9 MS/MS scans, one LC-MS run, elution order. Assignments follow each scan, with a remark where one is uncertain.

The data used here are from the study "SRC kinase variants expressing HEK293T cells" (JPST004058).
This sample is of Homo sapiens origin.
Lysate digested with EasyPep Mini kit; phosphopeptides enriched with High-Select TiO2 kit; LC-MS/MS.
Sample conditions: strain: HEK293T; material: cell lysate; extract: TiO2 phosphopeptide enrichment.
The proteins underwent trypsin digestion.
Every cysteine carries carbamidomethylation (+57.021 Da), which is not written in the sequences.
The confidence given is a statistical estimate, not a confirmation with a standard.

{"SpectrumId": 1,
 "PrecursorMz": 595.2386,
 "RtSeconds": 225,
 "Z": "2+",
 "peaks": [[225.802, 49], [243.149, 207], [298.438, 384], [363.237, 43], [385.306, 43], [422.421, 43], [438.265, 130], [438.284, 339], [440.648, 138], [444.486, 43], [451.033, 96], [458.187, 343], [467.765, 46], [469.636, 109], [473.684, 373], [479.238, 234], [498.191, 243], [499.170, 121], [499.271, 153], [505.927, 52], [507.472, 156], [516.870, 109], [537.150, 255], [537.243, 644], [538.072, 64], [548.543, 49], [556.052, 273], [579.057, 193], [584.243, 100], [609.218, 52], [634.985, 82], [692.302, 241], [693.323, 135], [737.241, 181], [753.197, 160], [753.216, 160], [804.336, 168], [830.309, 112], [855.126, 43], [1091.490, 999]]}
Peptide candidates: unknown

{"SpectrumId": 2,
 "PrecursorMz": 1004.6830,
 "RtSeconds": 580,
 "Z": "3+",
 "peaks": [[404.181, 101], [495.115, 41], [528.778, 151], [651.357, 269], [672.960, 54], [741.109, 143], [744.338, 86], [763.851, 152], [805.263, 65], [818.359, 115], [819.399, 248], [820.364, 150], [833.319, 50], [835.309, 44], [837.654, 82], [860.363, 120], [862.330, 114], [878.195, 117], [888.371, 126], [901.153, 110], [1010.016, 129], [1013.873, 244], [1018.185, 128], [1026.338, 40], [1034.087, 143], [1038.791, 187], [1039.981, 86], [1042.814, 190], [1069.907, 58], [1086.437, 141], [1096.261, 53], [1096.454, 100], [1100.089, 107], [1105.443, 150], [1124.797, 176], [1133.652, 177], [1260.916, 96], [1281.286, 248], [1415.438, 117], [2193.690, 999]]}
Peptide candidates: no confident match

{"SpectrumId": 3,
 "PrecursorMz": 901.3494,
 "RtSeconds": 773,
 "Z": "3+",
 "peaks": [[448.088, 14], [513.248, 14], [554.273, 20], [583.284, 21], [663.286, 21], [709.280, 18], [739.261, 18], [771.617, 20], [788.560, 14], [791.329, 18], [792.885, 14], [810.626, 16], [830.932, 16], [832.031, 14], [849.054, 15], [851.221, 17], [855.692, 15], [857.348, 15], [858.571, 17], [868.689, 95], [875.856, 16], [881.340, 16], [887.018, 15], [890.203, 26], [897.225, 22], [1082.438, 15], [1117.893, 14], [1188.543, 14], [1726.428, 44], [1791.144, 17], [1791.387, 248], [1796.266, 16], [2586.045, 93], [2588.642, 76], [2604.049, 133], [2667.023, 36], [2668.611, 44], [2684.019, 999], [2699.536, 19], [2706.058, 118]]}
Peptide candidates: no peptide assigned

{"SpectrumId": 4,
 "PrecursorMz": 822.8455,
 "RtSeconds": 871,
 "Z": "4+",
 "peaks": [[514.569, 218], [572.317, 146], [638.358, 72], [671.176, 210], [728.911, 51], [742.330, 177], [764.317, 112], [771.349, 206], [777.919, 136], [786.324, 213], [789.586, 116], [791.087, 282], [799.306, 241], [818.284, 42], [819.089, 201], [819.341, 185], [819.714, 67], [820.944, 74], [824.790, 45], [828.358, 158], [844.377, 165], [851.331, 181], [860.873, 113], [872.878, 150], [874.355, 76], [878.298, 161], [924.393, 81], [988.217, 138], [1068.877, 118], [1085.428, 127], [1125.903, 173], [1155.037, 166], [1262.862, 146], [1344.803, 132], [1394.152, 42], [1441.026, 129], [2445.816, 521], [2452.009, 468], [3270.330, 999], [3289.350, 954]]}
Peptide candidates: no peptide assigned

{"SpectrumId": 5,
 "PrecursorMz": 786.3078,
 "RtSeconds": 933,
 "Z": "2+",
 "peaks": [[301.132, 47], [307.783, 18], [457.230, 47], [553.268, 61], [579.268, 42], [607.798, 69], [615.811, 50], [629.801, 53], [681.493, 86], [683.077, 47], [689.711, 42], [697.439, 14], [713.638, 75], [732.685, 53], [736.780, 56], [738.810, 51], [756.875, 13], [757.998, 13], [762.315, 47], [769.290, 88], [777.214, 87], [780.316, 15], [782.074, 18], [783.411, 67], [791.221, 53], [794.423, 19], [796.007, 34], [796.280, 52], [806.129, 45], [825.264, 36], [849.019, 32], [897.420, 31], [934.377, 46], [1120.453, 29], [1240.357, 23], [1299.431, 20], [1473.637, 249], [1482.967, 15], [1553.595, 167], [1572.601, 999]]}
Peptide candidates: unassigned

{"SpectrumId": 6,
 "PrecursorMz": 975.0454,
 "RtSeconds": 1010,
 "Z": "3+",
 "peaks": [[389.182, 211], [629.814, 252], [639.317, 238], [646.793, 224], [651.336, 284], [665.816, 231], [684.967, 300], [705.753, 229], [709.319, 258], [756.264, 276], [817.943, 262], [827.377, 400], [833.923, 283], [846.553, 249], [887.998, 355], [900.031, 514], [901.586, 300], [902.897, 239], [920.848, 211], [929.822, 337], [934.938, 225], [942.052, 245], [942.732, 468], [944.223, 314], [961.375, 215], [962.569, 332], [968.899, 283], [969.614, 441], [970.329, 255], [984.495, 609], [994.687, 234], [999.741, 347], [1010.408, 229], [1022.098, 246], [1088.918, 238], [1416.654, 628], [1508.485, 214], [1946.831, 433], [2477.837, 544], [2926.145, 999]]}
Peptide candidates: no confident match

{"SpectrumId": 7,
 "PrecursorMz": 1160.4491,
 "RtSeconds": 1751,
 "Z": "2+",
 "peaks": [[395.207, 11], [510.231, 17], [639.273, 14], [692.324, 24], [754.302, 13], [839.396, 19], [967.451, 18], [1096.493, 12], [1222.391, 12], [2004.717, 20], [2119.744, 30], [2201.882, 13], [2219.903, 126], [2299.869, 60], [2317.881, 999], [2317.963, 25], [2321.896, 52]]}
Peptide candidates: unknown

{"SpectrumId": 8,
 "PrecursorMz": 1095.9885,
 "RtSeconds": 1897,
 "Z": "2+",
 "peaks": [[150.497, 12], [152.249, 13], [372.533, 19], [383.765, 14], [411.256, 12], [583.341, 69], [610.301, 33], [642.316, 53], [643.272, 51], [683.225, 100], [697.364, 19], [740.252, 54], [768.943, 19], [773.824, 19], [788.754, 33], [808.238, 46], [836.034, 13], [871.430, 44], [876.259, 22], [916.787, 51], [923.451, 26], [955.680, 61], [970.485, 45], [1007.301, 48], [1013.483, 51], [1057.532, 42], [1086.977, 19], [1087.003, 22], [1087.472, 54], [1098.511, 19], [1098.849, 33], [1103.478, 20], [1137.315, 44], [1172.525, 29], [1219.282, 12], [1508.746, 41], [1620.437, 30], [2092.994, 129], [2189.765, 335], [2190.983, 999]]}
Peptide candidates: unknown

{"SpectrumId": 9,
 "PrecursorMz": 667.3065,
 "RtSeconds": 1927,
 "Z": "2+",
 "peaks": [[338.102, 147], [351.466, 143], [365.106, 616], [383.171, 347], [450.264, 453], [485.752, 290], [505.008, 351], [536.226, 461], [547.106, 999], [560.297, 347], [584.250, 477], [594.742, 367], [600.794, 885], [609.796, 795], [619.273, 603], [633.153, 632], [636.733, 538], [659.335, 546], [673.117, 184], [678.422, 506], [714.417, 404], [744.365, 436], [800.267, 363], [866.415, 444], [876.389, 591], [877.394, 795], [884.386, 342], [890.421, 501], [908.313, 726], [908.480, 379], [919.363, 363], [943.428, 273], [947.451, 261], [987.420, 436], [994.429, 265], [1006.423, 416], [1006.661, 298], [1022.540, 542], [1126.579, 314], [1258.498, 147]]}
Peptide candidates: unassigned